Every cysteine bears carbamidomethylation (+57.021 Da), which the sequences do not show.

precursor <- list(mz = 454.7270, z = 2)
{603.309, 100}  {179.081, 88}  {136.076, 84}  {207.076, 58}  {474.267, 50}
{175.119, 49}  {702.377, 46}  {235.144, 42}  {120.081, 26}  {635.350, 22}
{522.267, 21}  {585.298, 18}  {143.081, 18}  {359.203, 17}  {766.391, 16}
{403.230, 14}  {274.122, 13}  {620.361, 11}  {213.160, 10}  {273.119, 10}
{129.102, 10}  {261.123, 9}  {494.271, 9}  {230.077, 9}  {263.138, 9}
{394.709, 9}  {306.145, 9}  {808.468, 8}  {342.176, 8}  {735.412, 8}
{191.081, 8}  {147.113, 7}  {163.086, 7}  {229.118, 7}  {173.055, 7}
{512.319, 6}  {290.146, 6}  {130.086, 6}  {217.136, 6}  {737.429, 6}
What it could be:
  [+43.0058]-YVEAQQK, good, 85%
  another sequence or form, speculative, 15%
Calculated monoisotopic mass: 907.4399 Da; Precursor mass error: -0.5 ppm; Bonds covered: 5 of 6; Protein: Breast cancer type 2 susceptibility protein (BRCA2, P51587); Residues: 2854-2860; Taxon: Homo sapiens; Neutral mass: 907.439 Da; Order not fixed by the main ion series: none
Identified fragments: 129.102: y1-H2O+ | 130.086: y1-NH3+ | 136.076: Imm-Y | 147.113: y1+ | 179.081: a1+ | 207.076: b1+ | 229.118: internal-VE | 306.145: b2+ | 403.230: y3+ | 474.267: y4+ | 585.298: y5-H2O+ | 603.309: y5+ | 702.377: y6+

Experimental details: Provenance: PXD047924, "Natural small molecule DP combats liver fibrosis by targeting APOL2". In terms of species, the sample is from Homo sapiens. Recorded for this sample: strain: LX-2; material: hepatic stellate cells (live-cell labeling); comparison: 10 µM DP-PT probe versus no-probe control. The protein sample was treated with trypsin for digestion. Spectra were recorded on Q Exactive using HCD fragmentation.